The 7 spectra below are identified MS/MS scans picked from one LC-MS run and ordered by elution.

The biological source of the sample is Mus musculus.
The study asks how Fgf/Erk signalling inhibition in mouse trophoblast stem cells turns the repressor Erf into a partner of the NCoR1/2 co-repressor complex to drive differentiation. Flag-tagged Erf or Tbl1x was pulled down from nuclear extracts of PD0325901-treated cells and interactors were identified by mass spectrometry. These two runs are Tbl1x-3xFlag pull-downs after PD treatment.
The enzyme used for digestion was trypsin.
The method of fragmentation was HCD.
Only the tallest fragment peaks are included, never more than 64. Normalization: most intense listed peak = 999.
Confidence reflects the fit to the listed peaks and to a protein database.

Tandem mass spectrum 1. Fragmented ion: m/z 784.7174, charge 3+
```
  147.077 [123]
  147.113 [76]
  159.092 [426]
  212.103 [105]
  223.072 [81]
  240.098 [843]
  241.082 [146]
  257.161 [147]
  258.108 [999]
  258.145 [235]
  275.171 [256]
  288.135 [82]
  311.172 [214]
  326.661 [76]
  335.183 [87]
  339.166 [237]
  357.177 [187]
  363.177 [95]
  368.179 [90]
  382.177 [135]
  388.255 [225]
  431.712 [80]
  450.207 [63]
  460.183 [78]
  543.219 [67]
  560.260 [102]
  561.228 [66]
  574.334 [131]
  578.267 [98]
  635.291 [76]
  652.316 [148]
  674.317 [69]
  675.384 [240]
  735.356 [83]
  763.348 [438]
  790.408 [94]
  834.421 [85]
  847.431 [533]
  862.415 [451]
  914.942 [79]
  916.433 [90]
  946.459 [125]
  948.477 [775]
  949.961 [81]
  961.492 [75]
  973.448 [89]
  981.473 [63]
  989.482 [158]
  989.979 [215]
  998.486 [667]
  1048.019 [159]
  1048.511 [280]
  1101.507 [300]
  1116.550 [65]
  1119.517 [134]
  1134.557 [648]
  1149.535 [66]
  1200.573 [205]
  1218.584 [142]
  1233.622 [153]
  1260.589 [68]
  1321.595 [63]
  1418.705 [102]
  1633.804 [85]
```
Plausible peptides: {"EQVPAGHSQGQVWTGDTWIQK": "firm, 99%"}
Calculated mass: 2351.1295 Da
Backbone bonds with an ion: 15 of 20
Peak assignments: y(1) = 147.113 | y(2) = 275.171 | y(3) = 388.255 | y(4) = 574.334 | y(5) = 675.384 | y(6) = 790.408 | y(7) = 847.431 | y(8) = 948.477 | y(9) = 1134.557 | y(10) = 1233.622 | y(12) = 1418.705 | y(14) = 1633.804 | y(17)(2+) = 949.961 | y(18)(2+) = 998.486 | y(19)(2+) = 1048.019 | b(2) = 258.108 | b(3) = 357.177 | b(11) = 1119.517 | b(11)(2+) = 560.260 | b(12) = 1218.584 | y(2)-18 = 257.161 | y(2)-17 = 258.145 | y(9)-18 = 1116.550 | y(18)-18(2+) = 989.482 | y(18)-17(2+) = 989.979 | b(2)-18 = 240.098 | b(2)-17 = 241.082 | b(3)-18 = 339.166 | b(9)-18 = 916.433 | b(10)-18 = 973.448 | b(11)-18 = 1101.507 | b(12)-18 = 1200.573 | internal WT = 288.135 | internal PAGH = 363.177 | internal PAGHS = 450.207 | internal WTGD = 460.183 | internal PAGHSQ = 578.267 | imm. W = 159.092 | y(19)(2+) 13C = 1048.511

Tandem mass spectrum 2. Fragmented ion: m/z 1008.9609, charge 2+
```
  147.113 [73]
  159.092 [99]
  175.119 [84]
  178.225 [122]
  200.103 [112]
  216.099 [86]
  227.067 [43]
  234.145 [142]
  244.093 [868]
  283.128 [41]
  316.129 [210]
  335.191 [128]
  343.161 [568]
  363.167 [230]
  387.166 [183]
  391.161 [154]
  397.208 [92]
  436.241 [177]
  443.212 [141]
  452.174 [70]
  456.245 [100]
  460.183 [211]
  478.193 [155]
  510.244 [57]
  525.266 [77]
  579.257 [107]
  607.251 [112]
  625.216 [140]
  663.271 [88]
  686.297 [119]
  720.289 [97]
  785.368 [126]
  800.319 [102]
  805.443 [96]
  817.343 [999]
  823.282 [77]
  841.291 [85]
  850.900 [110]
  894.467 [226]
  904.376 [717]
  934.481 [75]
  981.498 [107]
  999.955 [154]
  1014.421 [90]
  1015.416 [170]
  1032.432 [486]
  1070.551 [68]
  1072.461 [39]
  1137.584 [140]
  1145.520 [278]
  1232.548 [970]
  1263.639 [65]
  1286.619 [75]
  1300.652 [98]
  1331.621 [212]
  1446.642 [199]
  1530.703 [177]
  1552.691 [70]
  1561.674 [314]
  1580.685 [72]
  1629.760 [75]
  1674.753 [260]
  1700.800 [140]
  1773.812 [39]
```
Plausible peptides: {"DQVLDDVSIQSPGPNC[+45.9877]QR": "firm, 99%"}
Calculated mass: 2015.9041 Da
Backbone bonds with an ion: 14 of 17
Peak assignments: y(1) = 175.119 | y(3) = 452.174 | y(5) = 663.271 | y(6) = 720.289 | y(7) = 817.343 | y(8) = 904.376 | y(9) = 1032.432 | y(10) = 1145.520 | y(11) = 1232.548 | y(12) = 1331.621 | y(13) = 1446.642 | y(14) = 1561.674 | y(15) = 1674.753 | y(16) = 1773.812 | b(2) = 244.093 | b(3) = 343.161 | b(4) = 456.245 | b(6) = 686.297 | b(7) = 785.368 | y(7)-17 = 800.319 | y(9)-18 = 1014.421 | y(9)-17 = 1015.416 | b(2)-17 = 227.067 | a(2) = 216.099 | parent-18(2+) = 999.955 | internal VLDD = 443.212
Likely also present: AQIAGYLYGVSPPDNPQVK, charge 2, m/z 1009.02; its peaks: y(1) = 147.113 | b(2) = 200.103 | y(8) = 894.467 | y(9) = 981.498 | y(11) = 1137.584 | y(12) = 1300.652

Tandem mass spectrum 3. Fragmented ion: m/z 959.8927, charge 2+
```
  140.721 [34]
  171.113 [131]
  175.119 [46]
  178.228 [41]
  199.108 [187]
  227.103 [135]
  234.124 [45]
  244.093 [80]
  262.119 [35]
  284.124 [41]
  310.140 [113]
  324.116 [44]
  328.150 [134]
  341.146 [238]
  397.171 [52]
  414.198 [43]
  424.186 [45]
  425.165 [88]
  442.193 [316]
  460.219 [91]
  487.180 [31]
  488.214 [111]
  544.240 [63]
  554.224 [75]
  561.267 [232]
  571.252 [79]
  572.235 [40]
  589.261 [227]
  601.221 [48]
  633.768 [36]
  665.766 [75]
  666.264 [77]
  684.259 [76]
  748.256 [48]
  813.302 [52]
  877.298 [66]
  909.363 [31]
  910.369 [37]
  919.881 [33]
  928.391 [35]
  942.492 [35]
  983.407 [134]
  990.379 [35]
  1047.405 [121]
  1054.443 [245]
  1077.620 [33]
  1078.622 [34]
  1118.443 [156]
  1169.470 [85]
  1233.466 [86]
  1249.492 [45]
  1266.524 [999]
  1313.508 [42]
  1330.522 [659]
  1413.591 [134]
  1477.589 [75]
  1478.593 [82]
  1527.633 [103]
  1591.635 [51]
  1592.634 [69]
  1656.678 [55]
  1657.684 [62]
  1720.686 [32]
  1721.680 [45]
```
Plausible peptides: {"TPENFPDAGLEM[+15.9949]NYC[+45.9877]R": "firm, 99%"}
Calculated mass: 1917.7696 Da
Backbone bonds with an ion: 15 of 15
Peak assignments: y(1) = 175.119 | y(2) = 324.116 | y(3) = 487.180 | y(4) = 601.221 | y(5) = 748.256 | y(6) = 877.298 | y(7) = 990.379 | y(8) = 1047.405 | y(9) = 1118.443 | y(10) = 1233.466 | y(11) = 1330.522 | y(11)(2+) = 665.766 | y(12) = 1477.589 | y(13) = 1591.635 | y(14) = 1720.686 | y(15)(2+) = 909.363 | b(2) = 199.108 | b(3) = 328.150 | b(4) = 442.193 | b(5) = 589.261 | y(5)-64 = 684.259 | y(6)-64 = 813.302 | y(8)-64 = 983.407 | y(9)-64 = 1054.443 | y(10)-64 = 1169.470 | y(11)-64 = 1266.524 | y(11)-64(2+) = 633.768 | y(12)-64 = 1413.591 | y(13)-64 = 1527.633 | y(14)-64 = 1656.678 | b(3)-18 = 310.140 | b(4)-18 = 424.186 | b(4)-17 = 425.165 | b(5)-18 = 571.252 | b(5)-17 = 572.235 | a(2) = 171.113 | a(4) = 414.198 | a(5) = 561.267 | internal PE = 227.103 | internal NF-28 = 234.124 | internal EN = 244.093 | internal NF = 262.119 | internal PDA = 284.124 | internal PEN = 341.146 | internal PENF = 488.214 | y(11)(2+) 13C = 666.264 | y(12) 13C = 1478.593 | y(13) 13C = 1592.634 | y(14)-64 13C = 1657.684 | y(14) 13C = 1721.680

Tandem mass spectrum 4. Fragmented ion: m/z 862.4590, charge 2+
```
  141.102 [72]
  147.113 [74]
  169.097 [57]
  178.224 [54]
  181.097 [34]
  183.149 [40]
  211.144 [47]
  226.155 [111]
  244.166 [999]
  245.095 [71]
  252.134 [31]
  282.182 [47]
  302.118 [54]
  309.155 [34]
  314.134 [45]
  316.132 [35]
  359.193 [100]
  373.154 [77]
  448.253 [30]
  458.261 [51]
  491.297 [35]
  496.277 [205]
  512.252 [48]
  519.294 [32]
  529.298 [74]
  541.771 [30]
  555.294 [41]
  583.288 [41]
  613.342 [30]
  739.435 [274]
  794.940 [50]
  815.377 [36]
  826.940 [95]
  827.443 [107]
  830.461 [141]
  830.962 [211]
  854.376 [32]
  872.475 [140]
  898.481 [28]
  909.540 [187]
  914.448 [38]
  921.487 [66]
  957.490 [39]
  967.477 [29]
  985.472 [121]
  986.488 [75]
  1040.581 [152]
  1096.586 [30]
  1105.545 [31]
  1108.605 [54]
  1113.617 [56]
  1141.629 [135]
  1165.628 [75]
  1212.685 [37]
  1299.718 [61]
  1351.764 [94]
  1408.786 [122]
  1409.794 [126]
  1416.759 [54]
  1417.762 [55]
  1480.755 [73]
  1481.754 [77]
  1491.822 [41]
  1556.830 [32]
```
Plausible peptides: {"APM[+15.9949]GPLTMGLPLAVDPK": "firm, 99%"}
Calculated mass: 1722.9049 Da
Backbone bonds with an ion: 13 of 16
Peak assignments: y(1) = 147.113 | y(2) = 244.166 | y(3) = 359.193 | y(4) = 458.261 | y(5) = 529.298 | y(7) = 739.435 | y(9) = 909.540 | y(10) = 1040.581 | y(11) = 1141.629 | y(13) = 1351.764 | y(14) = 1408.786 | y(16)(2+) = 826.940 | b(2) = 169.097 | b(3) = 316.132 | b(4) = 373.154 | b(6) = 583.288 | b(8) = 815.377 | b(15) = 1480.755 | y(2)-18 = 226.155 | y(15)-64 = 1491.822 | y(16)-64(2+) = 794.940 | b(3)-64 = 252.134 | b(4)-64 = 309.155 | b(6)-64 = 519.294 | b(10)-64 = 921.487 | b(10)-18 = 967.477 | b(15)-64 = 1416.759 | a(2) = 141.102 | a(6) = 555.294 | parent-64(2+) = 830.461 | internal PL-28 = 183.149 | internal PL = 211.144 | internal PM[+15.9949] = 245.095 | internal PLA = 282.182 | internal PM[+15.9949]G = 302.118 | internal PLAVD = 496.277 | internal PM[+15.9949]GPL = 512.252 | y(16)(2+) 13C = 827.443 | parent-64(2+) 13C = 830.962 | y(14) 13C = 1409.794 | b(15)-64 13C = 1417.762 | b(15) 13C = 1481.754

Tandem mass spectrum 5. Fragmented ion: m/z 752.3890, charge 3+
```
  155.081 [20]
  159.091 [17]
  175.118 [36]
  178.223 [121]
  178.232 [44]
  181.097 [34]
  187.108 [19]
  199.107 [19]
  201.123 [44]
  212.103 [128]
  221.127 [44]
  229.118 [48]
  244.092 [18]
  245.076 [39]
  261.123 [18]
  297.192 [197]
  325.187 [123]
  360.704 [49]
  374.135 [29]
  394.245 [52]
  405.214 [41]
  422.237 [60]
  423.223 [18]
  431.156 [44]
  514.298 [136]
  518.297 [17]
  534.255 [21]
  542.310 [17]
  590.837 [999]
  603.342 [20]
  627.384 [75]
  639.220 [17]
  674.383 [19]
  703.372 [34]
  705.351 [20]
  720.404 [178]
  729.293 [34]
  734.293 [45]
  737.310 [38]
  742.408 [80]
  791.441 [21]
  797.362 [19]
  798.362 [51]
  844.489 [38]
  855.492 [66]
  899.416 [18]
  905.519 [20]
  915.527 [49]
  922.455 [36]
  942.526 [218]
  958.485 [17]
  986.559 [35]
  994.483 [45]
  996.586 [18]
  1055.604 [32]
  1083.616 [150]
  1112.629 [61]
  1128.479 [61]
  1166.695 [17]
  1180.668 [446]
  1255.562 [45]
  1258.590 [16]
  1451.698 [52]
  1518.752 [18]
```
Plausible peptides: {"EPLTIIHPLLGC[+45.9877]SDPYALTR": "good, 90%"}
Calculated mass: 2254.1490 Da
Backbone bonds with an ion: 6 of 19
Peak assignments: y(1) = 175.118 | y(6) = 720.404 | y(6)(2+) = 360.704 | y(8) = 922.455 | y(10) = 1128.479 | y(13) = 1451.698 | y(17)(2+) = 958.485 | y(6)-17 = 703.372 | b(4)-18 = 423.223 | b(9)-18 = 996.586 | b(11)-18 = 1166.695 | a(2) = 199.107

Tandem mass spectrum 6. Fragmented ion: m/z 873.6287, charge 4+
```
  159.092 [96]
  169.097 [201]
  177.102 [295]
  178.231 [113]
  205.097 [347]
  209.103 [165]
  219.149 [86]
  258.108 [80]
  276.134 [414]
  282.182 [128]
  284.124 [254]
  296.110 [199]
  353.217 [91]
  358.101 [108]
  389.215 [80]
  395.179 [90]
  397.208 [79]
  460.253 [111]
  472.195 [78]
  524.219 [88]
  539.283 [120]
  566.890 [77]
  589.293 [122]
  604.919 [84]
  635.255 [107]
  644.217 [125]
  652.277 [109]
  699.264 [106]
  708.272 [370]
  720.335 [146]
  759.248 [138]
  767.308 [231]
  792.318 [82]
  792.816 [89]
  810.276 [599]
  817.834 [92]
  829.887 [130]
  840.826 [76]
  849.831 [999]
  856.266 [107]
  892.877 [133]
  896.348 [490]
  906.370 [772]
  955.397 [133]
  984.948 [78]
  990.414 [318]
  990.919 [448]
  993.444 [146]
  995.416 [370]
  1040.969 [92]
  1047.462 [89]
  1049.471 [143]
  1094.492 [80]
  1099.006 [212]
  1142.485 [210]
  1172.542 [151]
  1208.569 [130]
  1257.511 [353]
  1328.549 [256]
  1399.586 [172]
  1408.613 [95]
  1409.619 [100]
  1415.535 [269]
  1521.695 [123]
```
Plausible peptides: {"AHC[+45.9877]LSEVEHDTM[+15.9949]PADLPAIAADFVEDQEVC[+45.9877]K": "firm, 99%"}
Calculated mass: 3490.4859 Da
Backbone bonds with an ion: 18 of 30
Peak assignments: y(2) = 296.110 | y(3) = 395.179 | y(4) = 524.219 | y(5) = 652.277 | y(6) = 767.308 | y(7) = 896.348 | y(8) = 995.416 | y(9) = 1142.485 | y(10) = 1257.511 | y(11) = 1328.549 | y(12) = 1399.586 | b(2) = 209.103 | b(3) = 358.101 | b(12) = 1415.535 | b(12)(2+) = 708.272 | b(14)(2+) = 792.318 | b(15)(2+) = 849.831 | b(15)(3+) = 566.890 | b(16)(2+) = 906.370 | b(18)(2+) = 990.414 | y(5)-17 = 635.255 | b(12)-18(2+) = 699.264 | b(15)-18(2+) = 840.826 | internal PA = 169.097 | internal QE = 258.108 | internal LPA = 282.182 | internal PAD = 284.124 | internal PAIA = 353.217 | internal PADL = 397.208 | internal PAIAAD = 539.283 | b(14)(2+) 13C = 792.816 | b(18)(2+) 13C = 990.919

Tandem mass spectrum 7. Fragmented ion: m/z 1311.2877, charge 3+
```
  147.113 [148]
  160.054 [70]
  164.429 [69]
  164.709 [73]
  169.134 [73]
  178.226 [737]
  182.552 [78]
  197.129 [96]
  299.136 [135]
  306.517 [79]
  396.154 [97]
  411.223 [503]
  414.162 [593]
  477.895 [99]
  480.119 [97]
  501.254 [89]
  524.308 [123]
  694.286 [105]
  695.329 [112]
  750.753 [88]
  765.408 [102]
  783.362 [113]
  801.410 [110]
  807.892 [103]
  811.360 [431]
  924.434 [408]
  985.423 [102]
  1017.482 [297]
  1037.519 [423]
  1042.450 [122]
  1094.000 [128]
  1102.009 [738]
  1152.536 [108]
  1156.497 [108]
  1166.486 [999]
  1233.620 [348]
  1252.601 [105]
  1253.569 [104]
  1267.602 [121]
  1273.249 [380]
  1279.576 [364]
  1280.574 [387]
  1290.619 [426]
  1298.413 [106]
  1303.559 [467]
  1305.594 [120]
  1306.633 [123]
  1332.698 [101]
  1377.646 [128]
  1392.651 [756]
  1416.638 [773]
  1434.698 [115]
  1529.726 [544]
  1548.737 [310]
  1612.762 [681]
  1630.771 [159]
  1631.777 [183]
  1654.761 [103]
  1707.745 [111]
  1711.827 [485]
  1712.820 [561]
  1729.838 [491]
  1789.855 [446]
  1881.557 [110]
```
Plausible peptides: {"YSEPLEEHGNFLITVPGGSDGPSGVLIC[+45.9877]SENYITYK": "firm, 99%"}
Calculated mass: 3930.8332 Da
Backbone bonds with an ion: 18 of 35
Peak assignments: y(1) = 147.113 | y(3) = 411.223 | y(4) = 524.308 | y(6) = 801.410 | y(8) = 1017.482 | y(9) = 1166.486 | y(10) = 1279.576 | y(11) = 1392.651 | y(13) = 1548.737 | y(16) = 1789.855 | y(21)(2+) = 1102.009 | b(8) = 985.423 | b(9) = 1042.450 | b(10) = 1156.497 | b(11) = 1303.559 | b(12) = 1416.638 | b(13) = 1529.726 | b(14) = 1630.771 | b(15) = 1729.838 | y(25)-17(2+) = 1306.633 | b(14)-18 = 1612.762 | b(15)-18 = 1711.827 | b(15)-17 = 1712.820 | parent-17(3+) = 1305.594 | internal VP-28 = 169.134 | internal VP = 197.129 | internal PGGS = 299.136 | internal EEH = 396.154 | internal PGGSD = 414.162 | internal C[+45.9877]SEN = 480.119 | y(10) 13C = 1280.574 | b(14) 13C = 1631.777